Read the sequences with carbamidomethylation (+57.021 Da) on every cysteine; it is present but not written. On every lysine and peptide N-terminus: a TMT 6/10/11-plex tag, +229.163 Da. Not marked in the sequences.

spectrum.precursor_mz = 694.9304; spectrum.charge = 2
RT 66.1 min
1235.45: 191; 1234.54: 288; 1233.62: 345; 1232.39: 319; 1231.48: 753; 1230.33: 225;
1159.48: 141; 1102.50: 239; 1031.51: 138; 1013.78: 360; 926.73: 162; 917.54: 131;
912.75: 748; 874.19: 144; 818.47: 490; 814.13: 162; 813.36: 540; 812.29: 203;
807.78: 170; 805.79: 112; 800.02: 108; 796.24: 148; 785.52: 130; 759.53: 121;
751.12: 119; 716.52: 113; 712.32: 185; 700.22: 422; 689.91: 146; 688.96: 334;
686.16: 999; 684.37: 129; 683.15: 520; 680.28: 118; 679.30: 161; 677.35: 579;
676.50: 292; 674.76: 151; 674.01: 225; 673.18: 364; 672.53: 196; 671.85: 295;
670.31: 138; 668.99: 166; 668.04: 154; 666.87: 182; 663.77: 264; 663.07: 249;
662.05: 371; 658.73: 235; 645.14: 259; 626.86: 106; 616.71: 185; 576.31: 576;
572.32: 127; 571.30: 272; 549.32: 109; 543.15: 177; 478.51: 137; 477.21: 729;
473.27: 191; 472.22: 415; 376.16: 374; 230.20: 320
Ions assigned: prec-18^2 (686.16); y_2 (477.21); y_3 (576.31); b_6 (813.36); y_5 (818.47); b_5 (700.22); b_3 (472.22); y_1 (376.16); b_4 (571.30); y_8 (1102.50); y_6 (917.54); b_4 isotope (572.32)
Suggested sequence: GGQVQ(deam)IVTK (confident)
Formula: C56[13C]8H111N13[15N]2O18
Error: +1.6 ppm
Intensity explained: 30%
Cleavages seen: 7 of 8
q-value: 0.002

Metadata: Species listed for the study: Homo sapiens and Mus musculus. Sample details: material: hippocampus; tmt channels: Ubqln2 knockout and wild type littermates mixed; method: TMT10-plex SPS-MS3, Orbitrap Fusion; fraction: 10. The enzyme used for digestion was trypsin. Fragmented by CID. The fragment scans are low resolution (about ±0.5 m/z).